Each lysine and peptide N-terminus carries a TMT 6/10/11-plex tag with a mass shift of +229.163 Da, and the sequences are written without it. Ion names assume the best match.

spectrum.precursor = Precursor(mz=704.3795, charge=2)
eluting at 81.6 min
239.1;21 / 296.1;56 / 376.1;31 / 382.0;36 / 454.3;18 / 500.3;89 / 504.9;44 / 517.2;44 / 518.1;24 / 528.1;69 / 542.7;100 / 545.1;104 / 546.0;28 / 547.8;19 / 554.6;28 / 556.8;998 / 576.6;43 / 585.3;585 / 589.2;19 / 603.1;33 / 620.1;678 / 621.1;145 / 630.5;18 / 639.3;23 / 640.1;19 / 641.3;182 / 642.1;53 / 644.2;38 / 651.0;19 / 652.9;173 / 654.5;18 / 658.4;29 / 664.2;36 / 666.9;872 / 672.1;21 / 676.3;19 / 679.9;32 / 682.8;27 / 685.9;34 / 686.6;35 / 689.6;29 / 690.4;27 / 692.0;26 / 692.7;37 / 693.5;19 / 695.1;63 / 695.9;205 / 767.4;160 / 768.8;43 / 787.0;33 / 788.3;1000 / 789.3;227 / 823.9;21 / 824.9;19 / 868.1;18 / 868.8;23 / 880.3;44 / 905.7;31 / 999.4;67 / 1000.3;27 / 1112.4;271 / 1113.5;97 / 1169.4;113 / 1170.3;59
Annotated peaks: 239.1 y2, 296.1 y3, 500.3 a3, 528.1 b3, 603.1 y6-NH3, 620.1 y6, 621.1 y6 M+1, 641.3 b4, 642.1 b4 M+1, 767.4 y7, 788.3 b5, 789.3 b5 M+1, 880.3 y8, 999.4 b7, 1000.3 b7 M+1, 1112.4 b8, 1113.5 b8 M+1, 1169.4 b9, 1170.3 b9 M+1
Leading candidate: GQILM[Oxidation]PNIGYG
Confidence: confident
Competing matches: none found
Chemical formula: C60[13C]4H103N14[15N]O18S
Monoisotopic mass: 1406.7431 Da
Matched intensity: 45%
Cleavages seen: 6 of 10
Protein: Large ribosomal subunit protein eL32 (RPL32, P62910)
Protein positions: 51-61
Organism: Homo sapiens

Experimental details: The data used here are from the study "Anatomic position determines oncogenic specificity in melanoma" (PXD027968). Sample organism: Homo sapiens. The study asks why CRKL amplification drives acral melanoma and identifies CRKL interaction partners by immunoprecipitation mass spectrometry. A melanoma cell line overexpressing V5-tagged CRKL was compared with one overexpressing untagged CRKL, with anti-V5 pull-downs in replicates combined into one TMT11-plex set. The sample: strain: WM3918; material: melanoma cells; genotype: CRKL overexpression; extract: anti-V5 immunoprecipitation; multiplexed groups: V5-tagged CRKL bait (6 replicates) and untagged CRKL control (5 replicates). Proteins were proteolysed with trypsin. Precursors were fragmented using CID; instrument: Orbitrap Fusion Lumos. Low-resolution MS/MS; allow 0.5 m/z on fragment masses.